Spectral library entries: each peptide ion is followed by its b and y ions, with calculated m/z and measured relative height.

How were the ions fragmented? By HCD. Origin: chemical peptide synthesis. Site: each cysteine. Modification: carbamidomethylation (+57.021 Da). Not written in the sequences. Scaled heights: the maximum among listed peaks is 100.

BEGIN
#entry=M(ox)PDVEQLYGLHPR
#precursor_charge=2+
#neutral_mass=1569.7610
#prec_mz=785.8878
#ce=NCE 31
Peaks
175.119; 35 = y1
245.095; 33 = b2
272.172; 100 = y2
409.231; 47 = y3
459.191; 43 = b4
579.336; 71 = y5
742.399; 76 = y6
855.484; 31 = y7
983.542; 63 = y8
1112.585; 81 = y9
1211.653; 40 = y10
1326.680; 38 = y11
END

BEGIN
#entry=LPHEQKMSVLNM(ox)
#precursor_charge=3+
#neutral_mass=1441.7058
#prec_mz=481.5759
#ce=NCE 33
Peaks
166.053; 100 = y1
211.144; 19 = b2
280.096; 27 = y2
348.203; 11 = b3
367.203; 2 = b6^2
393.180; 4 = y3
432.723; 9 = b7^2
476.239; 12 = b8^2
477.246; 16 = b4
525.774; 43 = b9^2
582.316; 11 = b10^2
605.304; 13 = b5
616.792; 5 = y10^2
639.337; 5 = b11^2
733.399; 11 = b6
864.440; 6 = b7
951.472; 2 = b8
1050.540; 6 = b9
END

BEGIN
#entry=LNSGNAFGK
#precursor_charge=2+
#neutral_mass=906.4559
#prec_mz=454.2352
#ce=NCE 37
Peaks
147.113; 27 = y1
204.134; 92 = y2
228.134; 33 = b2
297.156; 1 = y6^2
315.166; 1 = b3
351.203; 100 = y3
422.240; 41 = y4
486.231; 1 = b5
536.283; 15 = y5
593.304; 27 = y6
680.336; 55 = y7
794.379; 26 = y8
END

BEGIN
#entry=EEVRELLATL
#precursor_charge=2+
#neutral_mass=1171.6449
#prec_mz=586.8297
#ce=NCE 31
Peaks
132.102; 35 = y1
233.150; 60 = y2
756.389; 32 = b6
869.473; 62 = b7
940.510; 100 = b8
1041.557; 25 = b9
END

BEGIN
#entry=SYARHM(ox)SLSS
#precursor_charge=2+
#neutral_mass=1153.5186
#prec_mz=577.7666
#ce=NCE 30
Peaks
106.050; 2 = y1
193.082; 20 = y2
251.103; 8 = b2
306.166; 2 = y3
308.154; 3 = b5^2
322.140; 2 = b3
381.671; 25 = b6^2
425.187; 100 = b7^2
452.719; 8 = y8^2
478.241; 10 = b4
481.729; 58 = b8^2
525.245; 59 = b9^2
534.251; 14 = y9^2
540.233; 2 = y5
615.300; 17 = b5
677.292; 3 = y6
762.335; 11 = b6
833.393; 4 = y7
849.367; 10 = b7
904.431; 10 = y8
962.451; 9 = b8
1049.483; 1 = b9
END

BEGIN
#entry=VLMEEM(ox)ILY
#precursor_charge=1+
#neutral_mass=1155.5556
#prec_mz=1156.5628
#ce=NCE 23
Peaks
344.200; 1 = b3
473.243; 1 = b4
555.285; 7 = y4
602.285; 5 = b5
684.327; 4 = y5
749.321; 38 = b6
813.370; 3 = y6
862.405; 100 = b7
944.410; 5 = y7
975.489; 81 = b8
END

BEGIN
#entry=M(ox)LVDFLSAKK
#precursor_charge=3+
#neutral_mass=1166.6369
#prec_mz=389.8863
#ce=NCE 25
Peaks
147.113; 6 = y1
173.626; 1 = y3^2
217.142; 15 = y4^2
261.127; 7 = b2
273.684; 7 = y5^2
275.208; 8 = y2
346.245; 12 = y3
347.218; 10 = y6^2
360.195; 6 = b3
404.732; 14 = y7^2
433.277; 100 = y4
454.266; 25 = y8^2
475.222; 15 = b4
510.808; 4 = y9^2
546.361; 14 = y5
622.291; 12 = b5
693.429; 8 = y6
735.375; 1 = b6
808.456; 11 = y7
907.525; 1 = y8
END

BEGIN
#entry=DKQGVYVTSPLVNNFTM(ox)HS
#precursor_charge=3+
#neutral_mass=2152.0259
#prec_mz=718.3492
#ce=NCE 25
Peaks
106.050; 10 = y1
243.109; 9 = y2
244.129; 9 = b2
346.174; 5 = b6^2
372.188; 4 = b3
376.655; 3 = y6^2
390.144; 7 = y3
395.708; 5 = b7^2
429.209; 4 = b4
433.677; 12 = y7^2
446.232; 4 = b8^2
483.211; 8 = y8^2
489.748; 4 = b9^2
491.192; 31 = y4
528.278; 15 = b5
538.275; 12 = b10^2
588.279; 100 = y10^2
594.817; 14 = b11^2
631.795; 23 = y11^2
638.260; 19 = y5
644.351; 8 = b12^2
682.319; 6 = y12^2
691.341; 25 = b6
701.372; 9 = b13^2
752.303; 25 = y6
758.394; 9 = b14^2
790.409; 31 = b7
831.928; 7 = b15^2
866.346; 70 = y7
891.457; 15 = b8
965.415; 32 = y8
978.489; 29 = b9
1078.499; 5 = y9
1175.551; 23 = y10
1188.626; 21 = b11
END

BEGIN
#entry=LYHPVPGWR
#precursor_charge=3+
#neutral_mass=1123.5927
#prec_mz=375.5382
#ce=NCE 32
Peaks
175.119; 42 = y1
258.140; 31 = y4^2
361.198; 7 = y2
414.214; 36 = b3
418.220; 44 = y3
424.730; 6 = y7^2
511.266; 5 = b4
515.273; 100 = y4
610.335; 5 = b5
711.394; 60 = y6
END

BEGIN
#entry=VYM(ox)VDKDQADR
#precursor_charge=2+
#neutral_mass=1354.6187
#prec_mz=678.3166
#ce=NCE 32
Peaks
175.119; 46 = y1
263.139; 48 = b2
290.146; 6 = y2
361.183; 9 = y3
366.685; 5 = y6^2
410.174; 42 = b3
424.199; 7 = y7^2
473.733; 14 = y8^2
489.242; 46 = y4
509.243; 3 = b4
547.251; 89 = y9^2
604.269; 44 = y5
624.270; 5 = b5
628.782; 88 = y10^2
732.363; 58 = y6
752.365; 2 = b6
847.390; 100 = y7
867.392; 8 = b7
946.459; 91 = y8
995.450; 2 = b8
1093.494; 32 = y9
1181.514; 5 = b10
1256.558; 3 = y10
END

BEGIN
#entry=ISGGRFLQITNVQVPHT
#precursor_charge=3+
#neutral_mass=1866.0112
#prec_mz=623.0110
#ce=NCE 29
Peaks
120.066; 12 = y1
201.123; 22 = b2
257.124; 10 = y2
315.166; 4 = b4
340.690; 3 = y6^2
354.177; 100 = y3
430.243; 22 = b8^2
448.235; 3 = y8^2
453.246; 16 = y4
486.785; 7 = b9^2
537.309; 14 = b10^2
581.304; 18 = y5
594.330; 9 = b11^2
618.336; 4 = b6
643.864; 9 = b12^2
680.373; 17 = y6
731.420; 8 = b7
794.416; 22 = y7
833.955; 27 = y15^2
859.478; 44 = b8
874.484; 3 = b16^2
877.471; 51 = y16^2
895.463; 23 = y8
972.562; 16 = b9
1008.547; 5 = y9
1187.653; 4 = b11
1286.722; 3 = b12
END

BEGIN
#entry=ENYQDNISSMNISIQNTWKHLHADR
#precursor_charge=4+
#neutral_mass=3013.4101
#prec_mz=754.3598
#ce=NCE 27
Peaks
175.119; 24 = y1
244.093; 37 = b2
407.156; 24 = b3
498.242; 8 = y4
655.336; 14 = y16^3
684.346; 17 = y17^3
703.358; 30 = y11^2
713.357; 46 = y18^3
748.385; 34 = y6
751.052; 13 = y19^3
759.900; 29 = y12^2
803.416; 100 = y13^2
827.408; 20 = y21^3
859.958; 39 = y14^2
877.369; 10 = b7
916.979; 63 = y15^2
982.500; 20 = y16^2
1026.016; 42 = y17^2
1062.559; 10 = y8
1069.532; 97 = y18^2
1126.074; 9 = y19^2
END

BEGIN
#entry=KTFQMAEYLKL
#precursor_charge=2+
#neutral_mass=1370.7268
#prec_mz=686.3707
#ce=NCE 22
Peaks
132.102; 3 = y1
230.150; 6 = b2
260.197; 38 = y2
373.281; 6 = y3
500.234; 4 = b8^2
505.277; 3 = b4
536.344; 8 = y4
556.776; 3 = b9^2
620.823; 13 = b10^2
636.317; 5 = b5
665.387; 5 = y5
707.354; 5 = b6
736.424; 7 = y6
836.397; 15 = b7
867.464; 8 = y7
995.523; 8 = y8
999.460; 24 = b8
1112.544; 100 = b9
1142.591; 15 = y9
1240.639; 2 = b10
1243.639; 23 = y10
END